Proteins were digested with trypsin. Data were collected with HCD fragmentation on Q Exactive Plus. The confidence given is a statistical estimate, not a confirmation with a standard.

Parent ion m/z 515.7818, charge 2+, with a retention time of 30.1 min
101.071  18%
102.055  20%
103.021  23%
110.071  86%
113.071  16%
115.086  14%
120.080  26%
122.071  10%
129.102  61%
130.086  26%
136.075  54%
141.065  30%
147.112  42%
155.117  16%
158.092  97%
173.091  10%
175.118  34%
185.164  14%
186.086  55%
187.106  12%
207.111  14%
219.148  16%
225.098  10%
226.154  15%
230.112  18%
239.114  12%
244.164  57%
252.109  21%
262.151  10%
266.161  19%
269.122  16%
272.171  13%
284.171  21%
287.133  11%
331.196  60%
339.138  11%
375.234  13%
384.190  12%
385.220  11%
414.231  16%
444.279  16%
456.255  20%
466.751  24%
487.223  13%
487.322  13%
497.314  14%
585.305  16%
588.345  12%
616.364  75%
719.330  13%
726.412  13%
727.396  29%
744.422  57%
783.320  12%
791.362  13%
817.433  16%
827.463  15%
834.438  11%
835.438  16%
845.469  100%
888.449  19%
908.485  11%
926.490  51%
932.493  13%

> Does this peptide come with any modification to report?
No modification to report.

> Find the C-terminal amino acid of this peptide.
K, lysine.

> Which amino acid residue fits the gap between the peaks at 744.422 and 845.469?
Observed 101.047, residue mass 101.048, matched to threonine (T).

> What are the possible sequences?
NATQTALSPK - confident

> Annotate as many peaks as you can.
101.071 [immonium Q]; 129.102 [y1-H2O]; 130.086 [y1-NH3]; 147.112 [y1]; 158.092 [a2]; 173.091 [internal AT]; 186.086 [b2]; 226.154 [y2-H2O]; 230.112 [internal TQ]; 244.164 [y2]; 269.122 [b3-H2O]; 287.133 [b3]; 331.196 [y3]; 414.231 [y8-H2O++]; 444.279 [y4]; 616.364 [y6]; 726.412 [y7-H2O]; 727.396 [y7-NH3]; 744.422 [y7]; 827.463 [y8-H2O]; 845.469 [y8]